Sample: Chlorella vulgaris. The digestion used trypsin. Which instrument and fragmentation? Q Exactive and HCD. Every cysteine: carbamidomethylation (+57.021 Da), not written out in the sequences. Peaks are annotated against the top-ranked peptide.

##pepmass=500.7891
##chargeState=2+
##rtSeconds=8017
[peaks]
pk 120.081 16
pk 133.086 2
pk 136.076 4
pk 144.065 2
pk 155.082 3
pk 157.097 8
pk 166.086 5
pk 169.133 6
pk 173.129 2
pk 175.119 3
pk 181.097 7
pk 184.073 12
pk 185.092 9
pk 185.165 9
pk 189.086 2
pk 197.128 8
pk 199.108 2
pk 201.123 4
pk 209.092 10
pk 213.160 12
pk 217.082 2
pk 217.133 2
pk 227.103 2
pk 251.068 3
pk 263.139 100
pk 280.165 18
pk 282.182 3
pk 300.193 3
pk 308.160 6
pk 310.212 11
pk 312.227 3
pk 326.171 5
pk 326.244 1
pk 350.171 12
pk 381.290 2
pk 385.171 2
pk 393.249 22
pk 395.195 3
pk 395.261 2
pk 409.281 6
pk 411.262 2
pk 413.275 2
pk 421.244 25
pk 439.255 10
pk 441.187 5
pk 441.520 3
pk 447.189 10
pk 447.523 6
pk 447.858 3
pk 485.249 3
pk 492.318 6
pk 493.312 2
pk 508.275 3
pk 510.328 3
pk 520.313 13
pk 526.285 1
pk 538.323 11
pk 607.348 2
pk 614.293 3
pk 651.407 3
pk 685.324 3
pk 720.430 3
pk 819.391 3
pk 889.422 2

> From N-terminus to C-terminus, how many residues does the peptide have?
It contains 9 residues.

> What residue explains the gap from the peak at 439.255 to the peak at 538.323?
Observed 99.068, residue mass 99.068, matched to valine (V).

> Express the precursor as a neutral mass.
By the relation M = (m/z − 1.00728) × 2, M is 999.564 Da.

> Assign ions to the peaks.
166.086 is y1, 263.139 is y2, 350.171 is y3, 227.103 is b2, 326.171 is b3, 439.255 is b4, 538.323 is b5, 651.407 is b6, 209.092 is b2-H2O, 308.160 is b3-H2O, 421.244 is b4-H2O, 520.313 is b5-H2O, 720.430 is b7-H2O, 199.108 is a2, 411.262 is a4, 510.328 is a5, 157.097 is int. SP-CO, 169.133 is int. PV-CO, 173.129 is int. IS-CO, 185.092 is int. SP, 185.165 is int. VL-CO, 197.128 is int. PV, 201.123 is int. IS, 213.160 is int. VL, 282.182 is int. VIS-H2O, 300.193 is int. VIS, 310.212 is int. PVL, 312.227 is int. VLV, 326.244 is int. LVI, 409.281 is int. PVLV, 413.275 is int. LVIS, 120.081 is F immonium

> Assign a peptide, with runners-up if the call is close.
EPVLVISPF
Conf.: 99%
Alternative assignments: none

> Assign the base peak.
The ion y2 accounts for m/z 263.139: the last 2 residues (PF), charge 1+.

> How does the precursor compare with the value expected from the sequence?
A theoretical m/z of 500.7893 puts the error at -0.4 ppm.

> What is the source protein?
Lipoyl-binding domain-containing protein (D9Q98_002297, A0A9D4Z0T1), residues 236 to 244.

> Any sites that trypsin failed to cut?
Zero missed sites.